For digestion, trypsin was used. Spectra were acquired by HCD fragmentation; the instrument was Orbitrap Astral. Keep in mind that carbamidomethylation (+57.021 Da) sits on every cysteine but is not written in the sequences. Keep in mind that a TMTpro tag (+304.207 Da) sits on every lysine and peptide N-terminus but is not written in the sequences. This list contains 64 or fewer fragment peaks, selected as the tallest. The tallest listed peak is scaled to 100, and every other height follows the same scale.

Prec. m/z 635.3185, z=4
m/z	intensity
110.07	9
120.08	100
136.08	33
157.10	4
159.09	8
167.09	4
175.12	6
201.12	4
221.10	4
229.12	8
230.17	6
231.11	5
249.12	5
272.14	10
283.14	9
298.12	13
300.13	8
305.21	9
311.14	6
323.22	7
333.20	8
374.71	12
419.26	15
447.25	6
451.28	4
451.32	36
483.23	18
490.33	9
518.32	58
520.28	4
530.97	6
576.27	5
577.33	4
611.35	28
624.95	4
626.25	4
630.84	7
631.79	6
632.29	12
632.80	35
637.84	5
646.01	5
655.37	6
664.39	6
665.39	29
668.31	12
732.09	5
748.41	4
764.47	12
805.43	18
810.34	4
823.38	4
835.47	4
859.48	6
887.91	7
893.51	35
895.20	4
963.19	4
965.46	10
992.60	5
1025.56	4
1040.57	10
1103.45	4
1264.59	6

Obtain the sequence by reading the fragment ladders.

Taking the precursor at m/z 635.3185 with its charge of 4+, we get a neutral mass of 2537.245 Da.

From the C-terminus, the y series, with water plus one proton (19.018) as its origin:
y1 451.32: +432.30 = K(+304.21)
y2 611.35: +160.03 = C(+57.02)
y3 748.41: +137.06 = H
y4 805.43: +57.02 = G
y5 965.46: +160.03 = C(+57.02)
y 1264.59: +299.13 = a gap that this step does not resolve
Last y ion to whole peptide (MH+): 1273.66 = a gap that this step does not resolve

b-ion ladder, read starting at the N-terminus, from a single proton (1.007):
b1 419.26: +418.25 = N with the terminal +304.21
b2 518.32: +99.06 = V
b3 665.39: +147.07 = F
b4 764.47: +99.08 = V
b5 893.51: +129.04 = E
b6 1040.57: +147.06 = F

From b 1040.57, y 1264.59 and the neutral mass: 234.10 = a gap that may be A + Y, or F + S, or H + P (this step gives no order)

Combined: NVFVEF[234.10 Da][299.13 Da]CGHCK. These steps give only the mass of each gap.

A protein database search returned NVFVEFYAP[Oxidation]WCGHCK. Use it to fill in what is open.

The gap of 234.10 is YA, calculated 234.100.
The gap of 299.13 is P[Oxidation]W, calculated 299.127.
The peptide's calculated mass is 2537.248 Da.

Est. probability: 90%
Annotation: 451.32 [y1 +K]; 611.35 [y2 +C]; 748.41 [y3 +H]; 374.71 [y3²⁺]; 805.43 [y4 +G]; 965.46 [y5 +C]; 483.23 [y5²⁺]; 576.27 [y6²⁺ +W]; 1264.59 [y7 +P[Oxidation]]; 632.80 [y7²⁺]; 668.31 [y8²⁺ +A]; 823.38 [y10²⁺ +FY]; 887.91 [y11²⁺ +E]; 419.26 [b1 +N]; 518.32 [b2 +V]; 665.39 [b3 +F]; 764.47 [b4 +V]; 893.51 [b5 +E]; 1040.57 [b6 +F]; 490.33 [a2]; 201.12 [int. VE-CO]; 229.12 [int. VE]; 272.14 [int. P[Oxidation]W-CO]; 283.14 [int. FY-CO]; 300.13 [int. P[Oxidation]W]; 311.14 [int. FY]; 110.07 [imm H]; 120.08 [imm F]; 136.08 [imm Y]; 159.09 [imm W]; 305.21 [cleaved tag]